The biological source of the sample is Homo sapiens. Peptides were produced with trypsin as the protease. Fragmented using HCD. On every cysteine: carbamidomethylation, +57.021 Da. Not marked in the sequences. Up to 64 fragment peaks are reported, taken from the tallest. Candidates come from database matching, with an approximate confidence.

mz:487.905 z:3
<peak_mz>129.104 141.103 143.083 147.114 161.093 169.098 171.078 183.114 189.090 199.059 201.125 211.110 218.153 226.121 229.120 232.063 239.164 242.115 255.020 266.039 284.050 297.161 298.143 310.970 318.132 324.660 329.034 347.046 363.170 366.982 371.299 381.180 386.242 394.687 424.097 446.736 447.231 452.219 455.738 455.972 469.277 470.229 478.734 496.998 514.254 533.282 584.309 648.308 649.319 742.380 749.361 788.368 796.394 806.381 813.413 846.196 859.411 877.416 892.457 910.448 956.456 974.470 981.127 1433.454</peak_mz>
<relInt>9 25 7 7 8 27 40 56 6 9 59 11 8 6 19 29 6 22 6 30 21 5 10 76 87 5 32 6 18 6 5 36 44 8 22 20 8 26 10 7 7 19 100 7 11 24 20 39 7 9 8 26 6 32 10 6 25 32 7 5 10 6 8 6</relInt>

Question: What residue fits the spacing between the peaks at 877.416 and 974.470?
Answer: Delta = 97.054; match: proline (P) (residue mass 97.053).

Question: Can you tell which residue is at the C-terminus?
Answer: That is lysine (K).

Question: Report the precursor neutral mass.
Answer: 1460.693 Da; that is (m/z − 1.00728) times 3.

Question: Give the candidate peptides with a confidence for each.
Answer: EVSTAPAGTDM[+15.9949]PAAK
Reliability: 99%

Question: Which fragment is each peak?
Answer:
- 147.114: y_1 +K
- 218.153: y_2 +A
- 386.242: y_4 +PA
- 533.282: y_5 +M[+15.9949]
- 648.308: y_6 +D
- 324.660: y_6 2+
- 749.361: y_7 +T
- 806.381: y_8 +G
- 877.416: y_9 +A
- 974.470: y_10 +P
- 229.120: b_2 +EV
- 129.104: y_1-H2O
- 469.277: y_5-CH4SO
- 584.309: y_6-CH4SO
- 742.380: y_8-CH4SO
- 788.368: y_8-H2O
- 394.687: y_8-H2O 2+
- 813.413: y_9-CH4SO
- 859.411: y_9-H2O
- 956.456: y_10-H2O
- 478.734: y_10-H2O 2+
- 514.254: y_11-H2O 2+
- 211.110: b_2-H2O
- 298.143: b_3-H2O
- 470.229: b_5-H2O
- 796.394: b_9-H2O
- 201.125: a_2
- 141.103: int. AP-CO
- 143.083: int. AA
- 161.093: int. ST-CO
- 169.098: int. AP
- 171.078: int. ST-H2O
- 189.090: int. ST
- 226.121: int. PAG

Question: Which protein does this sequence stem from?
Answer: Polycomb protein EED (EED, O75530), residues 5 to 19.

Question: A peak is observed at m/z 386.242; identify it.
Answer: m/z 386.242 is labelled y_4, which refers to the last 4 residues (PAAK), charge 1+.